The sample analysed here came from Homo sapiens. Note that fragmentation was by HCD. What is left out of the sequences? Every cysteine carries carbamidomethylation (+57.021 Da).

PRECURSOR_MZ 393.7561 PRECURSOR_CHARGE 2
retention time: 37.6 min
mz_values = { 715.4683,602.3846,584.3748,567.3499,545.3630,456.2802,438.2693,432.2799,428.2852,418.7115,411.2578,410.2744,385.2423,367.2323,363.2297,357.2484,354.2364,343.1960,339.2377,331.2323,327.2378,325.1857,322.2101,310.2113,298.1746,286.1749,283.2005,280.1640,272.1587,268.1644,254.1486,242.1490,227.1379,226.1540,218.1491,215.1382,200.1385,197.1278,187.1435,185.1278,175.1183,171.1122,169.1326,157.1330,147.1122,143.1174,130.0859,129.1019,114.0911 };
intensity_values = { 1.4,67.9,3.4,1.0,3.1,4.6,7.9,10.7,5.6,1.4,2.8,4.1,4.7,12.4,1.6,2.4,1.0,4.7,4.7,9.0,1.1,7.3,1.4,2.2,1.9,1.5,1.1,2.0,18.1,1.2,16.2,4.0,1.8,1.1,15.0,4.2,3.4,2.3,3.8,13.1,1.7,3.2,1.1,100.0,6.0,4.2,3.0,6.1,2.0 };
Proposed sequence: AIGLTLAK
Conf.: 99%
PTMs: none
Calculated monoisotopic mass: 785.5011 Da
Intensity explained: 84%
Source protein: tRNA (adenine(37)-N6)-methyltransferase (TRMO, Q9BU70)
Residues: 124-131
Organism: Homo sapiens
Residues whose order the peaks leave open: none
Peak annotations: [(129.1019, "y1-H2O"), (130.0859, "y1-NH3"), (143.1174, "internal IG-CO"), (147.1122, "y1"), (157.1330, "a2"), (171.1122, "internal IG"), (185.1278, "b2"), (187.1435, "internal LT-CO"), (197.1278, "internal LT-H2O"), (200.1385, "y2-H2O"), (215.1382, "internal LT"), (218.1491, "y2"), (242.1490, "b3"), (254.1486, "internal GLT-H2O"), (268.1644, "internal TLA-H2O"), (272.1587, "internal GLT"), (286.1749, "internal TLA"), (331.2323, "y3"), (385.2423, "prec-NH3²⁺"), (428.2852, "a5"), (432.2799, "y4"), (438.2693, "b5-H2O"), (456.2802, "b5"), (545.3630, "y5"), (584.3748, "y6-H2O"), (602.3846, "y6"), (715.4683, "y7")]